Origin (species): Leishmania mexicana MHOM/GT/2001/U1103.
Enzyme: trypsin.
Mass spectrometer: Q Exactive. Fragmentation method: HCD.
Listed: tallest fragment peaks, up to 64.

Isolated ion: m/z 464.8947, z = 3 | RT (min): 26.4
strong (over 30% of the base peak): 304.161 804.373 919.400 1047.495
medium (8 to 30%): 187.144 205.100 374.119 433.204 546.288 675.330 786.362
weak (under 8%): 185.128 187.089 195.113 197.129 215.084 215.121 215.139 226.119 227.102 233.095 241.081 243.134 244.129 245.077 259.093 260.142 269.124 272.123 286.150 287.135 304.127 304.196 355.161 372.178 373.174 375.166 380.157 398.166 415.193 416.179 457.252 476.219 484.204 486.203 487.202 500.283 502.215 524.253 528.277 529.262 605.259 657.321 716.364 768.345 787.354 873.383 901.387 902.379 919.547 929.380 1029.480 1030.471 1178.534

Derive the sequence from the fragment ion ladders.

The neutral mass of the precursor (m/z 464.8947, 3+) is 1391.662 Da.

y ions read from the C-terminal end; the starting point is water plus a proton (19.018):
y2 304.161: +285.143 = perhaps E + R, or V + W (order unknown)
y3 433.204: +129.043 = E
y4 546.288: +113.084 = L/I
y5 675.330: +129.042 = E
y6 804.373: +129.043 = E
y7 919.400: +115.027 = D
y8 1047.495: +128.095 = K
y9 1178.534: +131.039 = M
Last y -> MH+ (whole peptide): 214.14 = perhaps L/I + T (order unknown)

These steps get as far as <214.14>MKDEELE<285.143>, leaving the gaps open. L stands for leucine or isoleucine, which have the same mass.

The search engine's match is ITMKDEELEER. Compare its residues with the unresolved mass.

The gap of 214.14 is IT, calculated 214.132.
The gap of 285.143 is ER, calculated 285.144.
Whole peptide: calculated 1391.660 Da, measured 1391.662.

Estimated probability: 0.99
Fragment annotation: 919.400 (y7), 804.373 (y6), 304.161 (y2), 1047.495 (y8), 546.288 (y4), 675.330 (y5), 433.204 (y3), 205.100 (int TM-CO), 187.144 (a2), 786.362 (y6-H2O), 374.119 (int DEE), 215.139 (b2), 260.142 (int MK), 287.135 (y2-NH3), 244.129 (int KD), 901.387 (y7-H2O), 524.253 (y8^2), 657.321 (y5-H2O), 476.219 (int TMKD), 457.252 (b4-NH3), 902.379 (y7-NH3), 415.193 (y3-H2O), 245.077 (int DE), 1030.471 (y8-NH3), 355.161 (int KDE-H2O), 286.150 (y2-H2O), 1178.534 (y9), 416.179 (y3-NH3), 259.093 (int EE), 373.174 (int KDE), 233.095 (int TM), 243.134 (int EL), 502.215 (int KDEE), 197.129 (b2-H2O), 487.202 (int DEEL), 241.081 (int EE-H2O), 529.262 (y4-NH3), 1029.480 (y8-H2O), 528.277 (y4-H2O), 787.354 (y6-NH3), 372.178 (int EEL), 215.084 (int TM-H2O)